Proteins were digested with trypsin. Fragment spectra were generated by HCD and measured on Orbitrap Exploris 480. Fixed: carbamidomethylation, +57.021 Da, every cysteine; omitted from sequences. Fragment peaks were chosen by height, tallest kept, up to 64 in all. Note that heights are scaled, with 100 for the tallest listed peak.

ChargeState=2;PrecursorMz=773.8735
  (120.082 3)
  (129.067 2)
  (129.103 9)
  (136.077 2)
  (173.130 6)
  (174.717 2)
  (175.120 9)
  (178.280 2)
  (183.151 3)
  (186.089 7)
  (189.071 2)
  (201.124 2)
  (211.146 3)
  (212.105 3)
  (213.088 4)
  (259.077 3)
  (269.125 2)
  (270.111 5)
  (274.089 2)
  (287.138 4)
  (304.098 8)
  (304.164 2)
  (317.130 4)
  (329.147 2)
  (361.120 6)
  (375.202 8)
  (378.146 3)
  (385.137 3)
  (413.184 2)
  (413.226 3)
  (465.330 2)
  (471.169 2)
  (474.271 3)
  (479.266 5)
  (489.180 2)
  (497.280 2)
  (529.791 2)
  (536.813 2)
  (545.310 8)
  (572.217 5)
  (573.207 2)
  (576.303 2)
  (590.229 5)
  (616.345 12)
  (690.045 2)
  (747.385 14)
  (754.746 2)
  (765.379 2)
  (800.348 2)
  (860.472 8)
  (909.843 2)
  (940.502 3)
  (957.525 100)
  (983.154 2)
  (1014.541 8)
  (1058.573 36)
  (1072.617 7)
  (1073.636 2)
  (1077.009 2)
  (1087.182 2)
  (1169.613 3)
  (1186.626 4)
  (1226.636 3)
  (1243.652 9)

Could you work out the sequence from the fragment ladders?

Precursor m/z = 773.8735, charge = 2+, neutral mass = 1545.732 Da.

For the y series, read from the C-terminus and start from water plus a proton (19.018):
y1 175.120: +156.102 = R
y2 304.164: +129.044 = E
y3 375.202: +71.038 = A
y4 474.271: +99.069 = V
y5 545.310: +71.039 = A
y6 616.345: +71.035 = A
y7 747.385: +131.040 = M
y8 860.472: +113.087 = L/I
y9 957.525: +97.053 = P
y10 1058.573: +101.048 = T
y11 1186.626: +128.053 = Q
y12 1243.652: +57.026 = G
From the last y ion to the whole peptide (MH+): 303.09 = an open gap

Reading the b ions from the N-terminus, with a proton (1.007) as the start:
b 304.098: +303.091 = an open gap
b 361.120: +57.022 = G
b 489.180: +128.060 = Q
b 590.229: +101.049 = T

Putting the steps together: [303.091]GQTPLMAAVAER. This is not a full sequence. Any L could be I.

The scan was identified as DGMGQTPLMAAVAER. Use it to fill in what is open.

DGM accounts for the 303.091 gap (calc. 303.089).
Total: 1545.728 Da calculated, 1545.732 Da from the precursor.

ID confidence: very high
Ion assignments: 957.525 y9, 1058.573 y10, 747.385 y7, 616.345 y6, 175.120 y1, 1243.652 y12, 860.472 y8, 304.098 b3, 375.202 y3, 545.310 y5, 186.089 int GQ, 361.120 b4, 572.217 b6-H2O, 590.229 b6, 479.266 y9²⁺, 287.138 y2-NH3, 317.130 int MGQ, 1186.626 y11, 1226.636 y12-NH3, 940.502 y9-NH3, 183.151 int PL-CO, 474.271 y4, 413.226 int PLMA, 1169.613 y11-NH3, 211.146 int PL, 489.180 b5, 471.169 b5-H2O, 189.071 int GM, 573.207 b6-NH3, 304.164 y2, 529.791 y10²⁺